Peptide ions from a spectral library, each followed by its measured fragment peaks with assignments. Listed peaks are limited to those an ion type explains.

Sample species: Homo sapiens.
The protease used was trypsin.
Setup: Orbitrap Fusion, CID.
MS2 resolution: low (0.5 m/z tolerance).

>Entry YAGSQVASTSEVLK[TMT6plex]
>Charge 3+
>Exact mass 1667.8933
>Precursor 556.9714
mass/charge, rel_int, ion
376.26, 737, y1
377.17, 72, y1 M+1
453.28, 32, y6 2+
489.33, 522, y2
490.33, 83, y2 M+1
496.74, 62, y7 2+
507.33, 36, b5
532.22, 185, y8 2+ or b11-H2O 2+
541.09, 190, b11 2+
550.93, 151, p-H2O 3+
588.36, 103, y3
589.52, 44, y3 M+1
590.88, 837, b12 2+
606.27, 73, b6
607.28, 26, b6 M+1
647.41, 999, b13 2+
677.29, 72, b7
717.43, 32, y4
1081.40, 105, b11
1082.25, 84, b11 M+1
1180.52, 145, b12
1181.48, 74, b12 M+1
$$$$
Reliability: 99%

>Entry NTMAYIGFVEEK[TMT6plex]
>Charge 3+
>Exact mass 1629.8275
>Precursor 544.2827
mass/charge, rel_int, ion
317.68, 127, y3 2+
358.17, 78, y1-H2O
367.19, 297, y4 2+ or b7-H2O 2+
376.25, 704, y1
377.30, 66, y1 M+1
418.07, 57, b4
449.93, 93, b8 2+
460.18, 85, y6-H2O 2+
469.33, 409, y6 2+
490.33, 222, b9-H2O 2+
499.22, 470, b9 2+
505.24, 512, y2
506.33, 161, y2 M+1
525.91, 999, y7 2+
538.18, 149, p-H2O 3+
563.59, 443, b10 2+
581.18, 438, b5
582.18, 103, b5 M+1
607.19, 138, y8 2+
616.28, 57, y3-H2O
619.32, 99, b11-H2O 2+
628.38, 393, b11 2+
634.22, 619, y3
635.25, 90, y3 M+1
642.85, 271, y9 2+
694.24, 340, b6
695.26, 108, b6 M+1
708.43, 276, y10 2+
898.32, 303, b8
899.39, 91, b8 M+1
979.39, 54, b9-H2O
980.42, 61, b9-NH3
997.36, 166, b9
998.34, 111, b9 M+1
$$$$
Reliability: 99%